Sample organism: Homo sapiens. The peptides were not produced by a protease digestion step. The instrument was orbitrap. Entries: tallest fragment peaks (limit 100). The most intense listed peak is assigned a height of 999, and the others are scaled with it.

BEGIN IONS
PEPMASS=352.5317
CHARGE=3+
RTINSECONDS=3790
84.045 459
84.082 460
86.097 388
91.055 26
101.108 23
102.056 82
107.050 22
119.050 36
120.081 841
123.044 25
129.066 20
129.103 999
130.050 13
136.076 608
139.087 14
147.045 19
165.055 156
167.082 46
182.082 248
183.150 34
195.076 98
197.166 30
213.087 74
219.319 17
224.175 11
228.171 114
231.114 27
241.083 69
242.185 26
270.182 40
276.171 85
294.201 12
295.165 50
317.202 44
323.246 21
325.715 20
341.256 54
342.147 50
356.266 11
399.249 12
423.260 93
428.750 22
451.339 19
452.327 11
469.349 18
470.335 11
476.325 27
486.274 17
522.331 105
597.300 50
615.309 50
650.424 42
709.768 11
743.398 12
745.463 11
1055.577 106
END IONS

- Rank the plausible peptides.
  EEFKVKLY
Estimated confidence: 99%

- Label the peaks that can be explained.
  84.05: imm E-H2O
84.08: imm K-NH3
86.10: imm L/I
101.11: imm K
102.06: a1
120.08: imm F
136.08: imm Y
182.08: y1
228.17: int. KV
241.08: b2-H2O
242.19: int. KL
276.17: int. FK
295.17: y2
317.20: y5-NH3^2
325.72: y5^2
341.26: int. VKL
356.27: int. KVK
399.25: y6^2
423.26: y3
428.75: b7-H2O^2
469.35: int. KVKL
522.33: y4
615.31: b5-H2O
650.42: y5
1055.58: precursor

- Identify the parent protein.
  17S U2 SnRNP complex component HTATSF1 (HTATSF1, O43719), residues 166 to 173.

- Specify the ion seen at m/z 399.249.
  It is y6^2 at m/z 399.249: the last 6 residues (FKVKLY), charge 2+.

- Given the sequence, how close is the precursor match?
  theoretical_mz=352.5306; error=+3.2 ppm.